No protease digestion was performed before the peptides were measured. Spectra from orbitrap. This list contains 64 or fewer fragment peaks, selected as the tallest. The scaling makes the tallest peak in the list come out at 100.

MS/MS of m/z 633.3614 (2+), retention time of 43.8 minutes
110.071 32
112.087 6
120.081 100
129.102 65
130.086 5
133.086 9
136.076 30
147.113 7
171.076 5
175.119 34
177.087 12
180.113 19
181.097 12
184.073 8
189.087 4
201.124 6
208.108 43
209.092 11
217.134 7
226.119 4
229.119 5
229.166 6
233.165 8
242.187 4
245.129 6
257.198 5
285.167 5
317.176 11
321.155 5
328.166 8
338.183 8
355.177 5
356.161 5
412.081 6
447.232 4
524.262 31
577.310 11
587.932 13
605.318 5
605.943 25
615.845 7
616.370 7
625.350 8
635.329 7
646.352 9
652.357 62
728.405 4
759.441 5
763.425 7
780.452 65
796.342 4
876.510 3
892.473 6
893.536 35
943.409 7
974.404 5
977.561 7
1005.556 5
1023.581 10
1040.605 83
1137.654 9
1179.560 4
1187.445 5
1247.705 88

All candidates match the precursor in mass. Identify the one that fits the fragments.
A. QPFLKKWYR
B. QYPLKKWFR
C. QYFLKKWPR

A, that is, QPFLKKWYR. For the b and y ions, the match counts are 9 for A, 2 for B and 2 for C.

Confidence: 0.99
Assigned peaks: 112.087 (Imm-R-NH3); 120.081 (Imm-F); 136.076 (Imm-Y); 175.119 (y1); 208.108 (b2-H2O); 209.092 (b2-NH3); 217.134 (internal-PF-CO); 226.119 (b2); 242.187 (internal-LK); 245.129 (internal-PF); 257.198 (internal-KK); 321.155 (y2-NH3); 338.183 (y2); 355.177 (b3-H2O); 356.161 (b3-NH3); 524.262 (y3); 635.329 (y4-NH3); 652.357 (y4); 763.425 (y5-NH3); 780.452 (y5); 876.510 (y6-NH3); 893.536 (y6); 1023.581 (y7-NH3); 1040.605 (y7); 1137.654 (y8)